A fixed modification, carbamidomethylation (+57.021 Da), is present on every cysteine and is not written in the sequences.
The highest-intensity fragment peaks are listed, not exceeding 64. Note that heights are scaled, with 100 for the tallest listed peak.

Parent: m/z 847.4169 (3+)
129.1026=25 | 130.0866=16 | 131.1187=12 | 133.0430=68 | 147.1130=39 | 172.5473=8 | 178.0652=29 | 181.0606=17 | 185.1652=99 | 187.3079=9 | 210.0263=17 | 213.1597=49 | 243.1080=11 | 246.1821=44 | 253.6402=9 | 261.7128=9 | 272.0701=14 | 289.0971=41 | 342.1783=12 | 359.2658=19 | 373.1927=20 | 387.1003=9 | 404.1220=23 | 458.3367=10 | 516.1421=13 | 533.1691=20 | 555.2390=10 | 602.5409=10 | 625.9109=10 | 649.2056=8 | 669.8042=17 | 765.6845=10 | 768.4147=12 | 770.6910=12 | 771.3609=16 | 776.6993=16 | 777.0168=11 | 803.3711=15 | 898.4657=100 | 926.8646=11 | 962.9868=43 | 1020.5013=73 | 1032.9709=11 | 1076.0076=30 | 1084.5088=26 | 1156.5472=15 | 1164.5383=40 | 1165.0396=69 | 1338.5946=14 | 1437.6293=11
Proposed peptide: VLCQDEPYTERDFAETQVIVK (near certain)
Modified residues: only the fixed ones | Monoisotopic mass: 2539.2265 Da | Precursor mass error: +1.0 ppm | Matched intensity: 70% | Cleavages seen: 10 of 20 | Precursor neutral mass: 2539.229 Da
Peaks accounted for: y1 147.1130 | y2 246.1821 | y3 359.2658 | y4 458.3367 | y13^2 768.4147 | y15^2 898.4657 | y16^2 962.9868 | y17^2 1020.5013 | y19^2 1164.5383 | y19^3 776.6993 | b2 213.1597 | b3 373.1927 | y1-H2O 129.1026 | y1-NH3 130.0866 | y18-NH3^2 1076.0076 | a2 185.1652 | int(CQ) 289.0971 | int(CQD) 404.1220 | int(CQDE) 533.1691 | imm. C(cam) 133.0430 | y19^2 iso1 1165.0396

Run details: Proteins were proteolysed with trypsin. Setup: Q Exactive, HCD.